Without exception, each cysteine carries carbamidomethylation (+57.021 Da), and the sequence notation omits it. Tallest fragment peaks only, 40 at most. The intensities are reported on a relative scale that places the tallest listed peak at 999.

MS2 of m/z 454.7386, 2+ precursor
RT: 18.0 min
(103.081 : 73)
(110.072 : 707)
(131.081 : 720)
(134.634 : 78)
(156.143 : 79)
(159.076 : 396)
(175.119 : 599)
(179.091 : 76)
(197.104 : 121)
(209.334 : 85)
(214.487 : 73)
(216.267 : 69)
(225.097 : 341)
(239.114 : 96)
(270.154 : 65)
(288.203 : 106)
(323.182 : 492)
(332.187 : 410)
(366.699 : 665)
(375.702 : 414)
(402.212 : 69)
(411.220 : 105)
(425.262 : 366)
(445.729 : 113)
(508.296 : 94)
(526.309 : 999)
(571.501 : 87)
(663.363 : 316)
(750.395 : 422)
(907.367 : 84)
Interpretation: SASHTHIR (prob. 99%)
Modifications: none
Formula: C37H61N15O12
Calculated monoisotopic mass: 907.4624 Da
Share of listed intensity explained: 91%
Backbone bonds with an ion: 7 of 7
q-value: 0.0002
Protein match: Unconventional myosin-VIIb (MYO7B, Q6PIF6)
Residues: 984-991
Residues whose order the peaks leave open: none
Ions assigned: 526.309 y4 | 131.081 a2 | 110.072 Imm-H | 366.699 y6-18(2+) | 175.119 y1 | 323.182 y5-18(2+) | 750.395 y6 | 375.702 y6(2+) | 332.187 y5(2+) | 159.076 b2 | 425.262 y3 | 225.097 int. SH | 663.363 y5 | 197.104 int. SH-28 | 445.729 parent-18(2+) | 288.203 y2 | 411.220 y7(2+) | 239.114 int. HT | 508.296 y4-18 | 402.212 y7-18(2+)

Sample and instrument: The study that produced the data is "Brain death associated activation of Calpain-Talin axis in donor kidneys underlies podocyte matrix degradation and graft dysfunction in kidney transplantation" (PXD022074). Species sampled: Homo sapiens. Sample conditions: run type: fraction series; material: kidney cortex biopsy, pooled; fraction: gel slice 05. Proteolytic enzyme: trypsin. Run on Q Exactive HF.